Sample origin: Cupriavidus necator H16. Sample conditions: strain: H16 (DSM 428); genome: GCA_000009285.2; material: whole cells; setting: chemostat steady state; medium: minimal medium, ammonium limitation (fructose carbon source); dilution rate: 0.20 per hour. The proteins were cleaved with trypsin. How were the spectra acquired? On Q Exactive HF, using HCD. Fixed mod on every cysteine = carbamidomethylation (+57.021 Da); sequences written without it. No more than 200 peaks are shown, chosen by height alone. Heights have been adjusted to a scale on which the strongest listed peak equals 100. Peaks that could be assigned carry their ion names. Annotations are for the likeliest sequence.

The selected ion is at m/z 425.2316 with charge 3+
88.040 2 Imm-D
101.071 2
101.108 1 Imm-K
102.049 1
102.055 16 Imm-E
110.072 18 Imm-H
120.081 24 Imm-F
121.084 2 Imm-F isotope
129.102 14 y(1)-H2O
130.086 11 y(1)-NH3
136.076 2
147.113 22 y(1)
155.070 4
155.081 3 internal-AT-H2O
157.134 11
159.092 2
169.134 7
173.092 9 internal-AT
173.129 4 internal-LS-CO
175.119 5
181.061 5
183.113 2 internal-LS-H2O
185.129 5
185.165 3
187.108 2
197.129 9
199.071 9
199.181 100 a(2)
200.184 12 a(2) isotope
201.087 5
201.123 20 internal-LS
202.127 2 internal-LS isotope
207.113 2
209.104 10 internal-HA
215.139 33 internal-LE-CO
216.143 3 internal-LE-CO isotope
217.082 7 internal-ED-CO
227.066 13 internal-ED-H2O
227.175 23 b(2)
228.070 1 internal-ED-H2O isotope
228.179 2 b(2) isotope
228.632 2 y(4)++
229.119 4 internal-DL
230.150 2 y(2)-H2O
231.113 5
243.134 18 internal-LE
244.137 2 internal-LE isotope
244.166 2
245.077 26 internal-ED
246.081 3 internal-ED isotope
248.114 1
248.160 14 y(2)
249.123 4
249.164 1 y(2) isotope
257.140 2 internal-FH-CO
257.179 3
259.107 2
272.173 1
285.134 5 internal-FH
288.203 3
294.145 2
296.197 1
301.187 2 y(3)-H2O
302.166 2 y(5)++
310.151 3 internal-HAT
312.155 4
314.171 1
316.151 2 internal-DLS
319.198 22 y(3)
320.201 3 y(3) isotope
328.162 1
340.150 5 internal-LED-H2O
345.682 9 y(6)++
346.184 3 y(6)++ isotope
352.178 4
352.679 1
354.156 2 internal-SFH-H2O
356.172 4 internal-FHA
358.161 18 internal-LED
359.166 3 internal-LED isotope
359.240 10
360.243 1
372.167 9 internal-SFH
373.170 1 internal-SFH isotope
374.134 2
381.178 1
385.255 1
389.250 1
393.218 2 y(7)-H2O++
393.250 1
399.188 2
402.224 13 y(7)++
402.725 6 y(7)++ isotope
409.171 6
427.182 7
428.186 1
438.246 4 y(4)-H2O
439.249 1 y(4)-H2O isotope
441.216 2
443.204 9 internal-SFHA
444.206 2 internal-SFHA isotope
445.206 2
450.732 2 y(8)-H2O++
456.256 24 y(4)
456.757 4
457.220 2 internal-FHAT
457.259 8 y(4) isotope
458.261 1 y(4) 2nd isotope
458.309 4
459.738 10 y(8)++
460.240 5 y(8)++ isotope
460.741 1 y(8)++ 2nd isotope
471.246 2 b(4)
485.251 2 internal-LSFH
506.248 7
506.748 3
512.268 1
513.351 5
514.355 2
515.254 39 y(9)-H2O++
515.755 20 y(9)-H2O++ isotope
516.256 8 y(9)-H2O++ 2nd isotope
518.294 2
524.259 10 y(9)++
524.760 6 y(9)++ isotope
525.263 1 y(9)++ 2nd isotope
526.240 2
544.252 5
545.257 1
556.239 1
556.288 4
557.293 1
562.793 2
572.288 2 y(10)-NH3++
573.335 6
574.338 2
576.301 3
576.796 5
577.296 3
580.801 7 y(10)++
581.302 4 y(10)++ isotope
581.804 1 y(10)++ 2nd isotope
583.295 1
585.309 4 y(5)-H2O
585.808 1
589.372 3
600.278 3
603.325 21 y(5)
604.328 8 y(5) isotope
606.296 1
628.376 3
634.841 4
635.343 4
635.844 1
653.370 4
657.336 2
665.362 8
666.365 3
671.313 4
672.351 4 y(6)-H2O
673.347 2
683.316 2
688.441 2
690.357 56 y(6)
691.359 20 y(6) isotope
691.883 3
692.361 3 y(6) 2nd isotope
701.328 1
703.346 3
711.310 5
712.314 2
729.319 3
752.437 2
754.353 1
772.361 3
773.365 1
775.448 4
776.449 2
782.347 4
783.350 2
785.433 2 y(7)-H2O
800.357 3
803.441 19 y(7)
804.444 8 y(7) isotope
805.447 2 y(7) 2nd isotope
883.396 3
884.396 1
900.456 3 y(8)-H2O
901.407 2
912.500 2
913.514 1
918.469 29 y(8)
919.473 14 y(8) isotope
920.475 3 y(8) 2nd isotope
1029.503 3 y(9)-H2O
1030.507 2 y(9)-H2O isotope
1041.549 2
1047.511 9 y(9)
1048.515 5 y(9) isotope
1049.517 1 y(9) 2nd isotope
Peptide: LLEDLSFHATK, 99%
Mods: none | Chemical formula: C58H92N14O18 | Calculated monoisotopic mass: 1272.6714 Da | Matched intensity: 75% | Backbone bonds with an ion: 10 of 10 | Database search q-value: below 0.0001 | Taxon: Cupriavidus necator | Order not fixed by the main ion series: none